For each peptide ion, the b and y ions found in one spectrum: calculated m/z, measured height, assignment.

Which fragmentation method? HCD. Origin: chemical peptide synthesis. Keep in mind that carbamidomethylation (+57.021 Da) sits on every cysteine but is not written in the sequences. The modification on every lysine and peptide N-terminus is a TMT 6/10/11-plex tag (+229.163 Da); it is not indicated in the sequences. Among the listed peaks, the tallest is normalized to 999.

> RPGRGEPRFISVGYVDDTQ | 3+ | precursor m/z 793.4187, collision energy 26
147.076 500 y1
248.124 250 y2
348.727 156 b4^2
363.151 31 y3
377.238 94 b5^2
386.271 94 b1
441.759 999 b6^2
478.178 31 y4
568.336 62 b8^2
641.870 31 b9^2
698.412 62 b10^2
791.462 94 b12^2
819.973 62 b13^2
901.505 94 b14^2
951.039 62 b15^2
996.992 94 y18^2
1008.552 219 b16^2
1066.066 125 b17^2
1116.590 62 b18^2
1496.738 187 y13

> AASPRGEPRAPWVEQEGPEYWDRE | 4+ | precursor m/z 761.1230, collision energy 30
148.060 30 y1
301.207 10 b1
304.162 669 y2
356.719 200 b5^2
384.554 140 b9^3
385.230 40 b6^2
408.233 110 b10^3
419.188 90 y3
449.751 999 b7^2
459.276 50 b3
497.717 200 y7^2
502.611 60 b12^3
526.228 90 y8^2
535.633 140 b13^3
576.328 30 b9^2
578.648 460 b14^3
605.268 130 y4
621.334 230 b15^3
654.778 20 y10^2
664.348 859 b16^3
683.355 360 b17^3
715.706 30 b18^3
758.720 579 b19^3
768.331 210 y5
802.947 30 b13^2
813.075 180 b20^3
867.468 30 b14^2
875.101 60 b21^3
897.374 30 y6
913.444 500 b22^3
914.428 110 y23^3
931.497 20 b15^2
994.427 90 y7
996.018 40 b16^2
1024.529 40 b17^2
1051.448 200 y8
1072.495 220 y17^2
1137.577 30 b19^2
1165.527 50 y19^2
1180.491 40 y9
1308.549 40 y10

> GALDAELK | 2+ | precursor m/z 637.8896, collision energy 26
287.192 60 b1
358.229 50 b2
376.276 230 y1
471.313 80 b3
489.360 300 y2
586.340 949 b4
618.402 60 y3
657.377 70 b5
689.440 999 y4
786.419 300 b6
804.466 160 y5
899.504 90 b7
917.551 140 y6

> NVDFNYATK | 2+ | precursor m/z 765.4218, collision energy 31
344.213 340 b1
376.276 330 y1
443.282 290 b2
477.323 290 y2
548.361 320 y3
558.308 999 b3
705.377 170 b4
711.424 240 y4
819.420 220 b5
825.467 240 y5
972.535 709 y6
982.483 200 b6
1053.520 180 b7
1087.562 360 y7
1154.568 150 b8
1186.631 210 y8

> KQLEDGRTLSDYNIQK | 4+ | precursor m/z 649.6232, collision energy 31
376.276 333 y1
504.334 333 y2
536.824 333 b5^2
567.989 999 b11^3
660.358 500 b13^3
698.053 166 b14^3
762.423 166 y11^2
894.525 166 y5

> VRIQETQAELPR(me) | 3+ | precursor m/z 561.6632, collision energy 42
143.597 10 y2^2
189.135 789 y1
243.174 310 b2^2
286.187 509 y2
299.716 40 b3^2
329.239 150 b1
363.745 90 b4^2
399.271 559 y3
428.266 220 b5^2
478.790 190 b6^2
485.340 30 b2
528.314 350 y4
542.819 859 b7^2
578.338 759 b8^2
598.424 170 b3
599.351 629 y5
642.859 999 b9^2
677.875 30 y11^2
699.401 110 b10^2
727.410 300 y6
828.457 210 y7
855.525 30 b5
956.573 30 b6
957.500 120 y8
1084.631 30 b7
1085.559 80 y9
1155.668 40 b8
1198.643 60 y10
1284.711 120 b9

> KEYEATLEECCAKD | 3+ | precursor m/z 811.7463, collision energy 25
358.739 108 b2^2
440.271 81 b3^2
441.704 135 y5^2
491.303 243 y2
504.792 256 b4^2
540.310 189 b5^2
562.340 283 y3
570.747 67 y7^2
590.834 459 b6^2
627.289 54 y8^2
647.376 661 b7^2
711.898 999 b8^2
722.370 310 y4
776.419 891 b9^2
856.434 364 b10^2
882.401 472 y5
936.450 175 b11^2
971.968 189 b12^2
1011.444 297 y6
1079.614 54 b5
1140.486 432 y7
1180.661 67 b6
1253.570 67 y8
1293.745 81 b7

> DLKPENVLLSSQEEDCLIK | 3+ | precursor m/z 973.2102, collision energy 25
345.197 100 b1
376.276 949 y1
408.273 130 b3^2
489.360 300 y2
521.321 90 b5^2
578.342 90 b6^2
602.444 90 y3
627.877 320 b7^2
684.419 709 b8^2
740.961 999 b9^2
762.474 280 y4
784.477 410 b10^2
827.993 130 b11^2
877.501 260 y5
892.022 330 b12^2
956.543 509 b13^2
1006.544 260 y6
1021.065 410 b14^2
1078.578 390 b15^2
1135.587 230 y7
1158.593 290 b16^2
1215.135 270 b17^2
1263.645 130 y8
1271.677 420 b18^2
1287.217 100 y18^2
1350.677 200 y9
1437.709 390 y10
1550.793 140 y11

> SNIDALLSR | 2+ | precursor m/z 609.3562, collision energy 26
175.119 230 y1
262.151 40 y2
317.202 80 b1
375.235 30 y3
431.245 50 b2
488.319 20 y4
544.329 60 b3
559.356 979 y5
659.356 999 b4
674.383 70 y6
730.393 200 b5
787.467 40 y7
843.477 290 b6
901.510 60 y8
956.561 170 b7
1043.593 130 b8